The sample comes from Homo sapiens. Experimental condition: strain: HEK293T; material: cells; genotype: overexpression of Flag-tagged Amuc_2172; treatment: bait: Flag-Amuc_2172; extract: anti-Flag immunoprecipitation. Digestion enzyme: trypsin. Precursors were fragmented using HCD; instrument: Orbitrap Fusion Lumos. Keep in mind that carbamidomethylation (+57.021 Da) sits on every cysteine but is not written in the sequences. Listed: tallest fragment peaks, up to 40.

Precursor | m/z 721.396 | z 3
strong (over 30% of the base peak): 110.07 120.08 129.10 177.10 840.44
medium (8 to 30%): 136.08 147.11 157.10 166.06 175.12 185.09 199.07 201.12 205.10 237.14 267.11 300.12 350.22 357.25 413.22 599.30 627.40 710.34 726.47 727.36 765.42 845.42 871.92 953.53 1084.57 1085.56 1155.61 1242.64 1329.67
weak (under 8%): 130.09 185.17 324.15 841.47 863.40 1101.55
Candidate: KICSALDGVETLAITESVKK, probability 60%
Precursor neutral mass: 2161.166 Da
Peak labels: 129.10: y1-H2O | 357.25: y3-NH3 | 147.11: y1 | 845.42: b8 | 130.09: y1-NH3